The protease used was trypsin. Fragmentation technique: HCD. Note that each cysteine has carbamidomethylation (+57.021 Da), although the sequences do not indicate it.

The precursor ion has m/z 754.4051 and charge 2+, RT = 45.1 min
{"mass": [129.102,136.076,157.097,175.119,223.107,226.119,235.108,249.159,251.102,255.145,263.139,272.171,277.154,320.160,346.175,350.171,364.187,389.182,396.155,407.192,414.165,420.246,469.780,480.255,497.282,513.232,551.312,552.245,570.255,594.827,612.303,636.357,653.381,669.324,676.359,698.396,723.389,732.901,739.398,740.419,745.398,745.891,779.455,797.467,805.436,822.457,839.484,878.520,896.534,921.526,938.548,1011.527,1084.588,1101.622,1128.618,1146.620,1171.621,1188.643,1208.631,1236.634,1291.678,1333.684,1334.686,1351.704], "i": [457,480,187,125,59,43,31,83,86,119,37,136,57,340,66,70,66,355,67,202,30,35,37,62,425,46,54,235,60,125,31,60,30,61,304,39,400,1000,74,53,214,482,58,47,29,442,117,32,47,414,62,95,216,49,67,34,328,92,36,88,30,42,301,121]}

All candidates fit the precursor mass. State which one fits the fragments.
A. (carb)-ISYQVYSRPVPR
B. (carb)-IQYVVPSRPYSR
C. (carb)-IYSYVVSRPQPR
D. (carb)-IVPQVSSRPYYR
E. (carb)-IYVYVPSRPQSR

C, (carb)-IYSYVVSRPQPR. Matched b and y fragment ions: 10 for A, 5 for B, 23 for C, 5 for D and 8 for E.

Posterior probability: 99%
Annotation: 175.119 y1 +R | 272.171 y2 +P | 497.282 y4 +PQ | 653.381 y5 +R | 740.419 y6 +S | 839.484 y7 +V | 420.246 y7²⁺ | 938.548 y8 +V | 469.780 y8²⁺ | 1101.622 y9 +Y | 551.312 y9²⁺ | 1188.643 y10 +S | 594.827 y10²⁺ | 1351.704 y11 +Y | 676.359 y11²⁺ | 157.097 b1 +(carb)-I | 320.160 b2 +Y | 407.192 b3 +S | 570.255 b4 +Y | 669.324 b5 +V | 1011.527 b8 +VSR | 1236.634 b10 +PQ | 1333.684 b11 +P | 255.145 y2-NH3 | 480.255 y4-NH3 | 636.357 y5-NH3 | 723.389 y6-NH3 | 822.457 y7-NH3 | 921.526 y8-NH3 | 1084.588 y9-NH3 | 1171.621 y10-NH3 | 1334.686 y11-NH3 | 389.182 b3-H2O | 552.245 b4-H2O | 129.102 a1 | 745.398 p-H2O²⁺ | 745.891 p-NH3²⁺ | 223.107 internal YS-CO | 226.119 internal PQ | 251.102 internal YS | 263.139 internal YV | 350.171 internal SYV | 396.155 internal YSY-H2O | 414.165 internal YSY | 513.232 internal YSYV | 136.076 imm. Y